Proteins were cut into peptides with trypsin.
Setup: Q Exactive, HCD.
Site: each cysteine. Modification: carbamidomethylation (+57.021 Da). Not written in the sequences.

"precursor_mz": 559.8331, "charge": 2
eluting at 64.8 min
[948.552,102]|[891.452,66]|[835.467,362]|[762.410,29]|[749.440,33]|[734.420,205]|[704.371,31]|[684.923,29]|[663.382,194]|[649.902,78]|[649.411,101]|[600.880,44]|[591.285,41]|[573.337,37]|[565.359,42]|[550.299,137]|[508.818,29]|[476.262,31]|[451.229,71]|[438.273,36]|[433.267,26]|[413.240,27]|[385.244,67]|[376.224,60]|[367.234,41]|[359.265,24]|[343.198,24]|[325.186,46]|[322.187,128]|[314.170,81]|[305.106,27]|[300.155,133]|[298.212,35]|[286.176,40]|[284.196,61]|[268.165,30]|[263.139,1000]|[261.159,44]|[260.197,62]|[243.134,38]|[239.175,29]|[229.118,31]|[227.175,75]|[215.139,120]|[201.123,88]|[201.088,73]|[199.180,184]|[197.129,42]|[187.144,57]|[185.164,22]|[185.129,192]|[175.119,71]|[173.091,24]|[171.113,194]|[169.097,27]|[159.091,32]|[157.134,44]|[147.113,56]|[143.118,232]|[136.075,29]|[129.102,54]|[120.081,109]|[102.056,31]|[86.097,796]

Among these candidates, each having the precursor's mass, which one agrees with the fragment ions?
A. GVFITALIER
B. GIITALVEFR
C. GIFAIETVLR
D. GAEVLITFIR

The answer is B. Matches among the b and y ions: 1 for A, 11 for B, 3 for C and 2 for D.

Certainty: 99%
Assignments: 175.119 is y1, 322.187 is y2, 451.229 is y3, 550.299 is y4, 663.382 is y5, 734.420 is y6, 835.467 is y7, 948.552 is y8, 171.113 is b2, 284.196 is b3, 385.244 is b4, 367.234 is b4-H2O, 438.273 is b5-H2O, 143.118 is a2, 157.134 is int. AL-CO, 173.091 is int. TA, 185.129 is int. AL, 187.144 is int. IT-CO, 197.129 is int. IT-H2O, 199.180 is int. II-CO, 201.123 is int. VE-CO, 215.139 is int. IT, 227.175 is int. II, 229.118 is int. VE, 268.165 is int. ITA-H2O, 286.176 is int. ITA, 413.240 is int. ALVE, 86.097 is imm L/I, 102.056 is imm E, 120.081 is imm F